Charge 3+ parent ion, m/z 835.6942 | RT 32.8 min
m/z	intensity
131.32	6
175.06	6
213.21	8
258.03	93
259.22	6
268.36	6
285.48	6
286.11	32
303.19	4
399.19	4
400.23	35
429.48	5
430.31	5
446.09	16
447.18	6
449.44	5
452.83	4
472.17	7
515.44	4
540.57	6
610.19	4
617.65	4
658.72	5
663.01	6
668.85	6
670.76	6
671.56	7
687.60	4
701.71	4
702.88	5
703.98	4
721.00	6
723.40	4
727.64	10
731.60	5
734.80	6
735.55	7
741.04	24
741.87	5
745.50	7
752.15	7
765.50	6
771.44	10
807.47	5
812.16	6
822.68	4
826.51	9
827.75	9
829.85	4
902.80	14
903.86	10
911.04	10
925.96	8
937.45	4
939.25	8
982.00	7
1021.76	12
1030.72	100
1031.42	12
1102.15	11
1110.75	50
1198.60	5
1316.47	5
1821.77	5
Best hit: [+57.0215]-DIC[+57.0215]PSAMGYHNQGHDSYDPKR (confidence 65%); none of these (confidence 35%)
Peak labels: 175.06 is y1, 258.03 is a2, 286.11 is b2, 303.19 is y2, 400.23 is y3, 446.09 is b3, 447.18 is b3 isotope, 515.44 is y4, 727.64 is y12^2+, 741.04 is y19^3+, 765.50 is y6, 829.85 is p-H2O^3+, 902.80 is y15^2+, 982.00 is y17^2+, 1021.76 is y18-H2O^2+ or y18-NH3^2+, 1030.72 is y18^2+, 1102.15 is b19^2+, 1110.75 is y19^2+, 1316.47 is y11

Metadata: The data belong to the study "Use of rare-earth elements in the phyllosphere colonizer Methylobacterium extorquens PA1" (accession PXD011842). Organism(s): Methylorubrum extorquens PA1. Sample conditions: strain: PA1; material: bacterial cells. The sample was digested using trypsin. Instrument = Orbitrap Fusion; fragmentation = HCD. Low-resolution MS/MS; allow 0.5 m/z on fragment masses.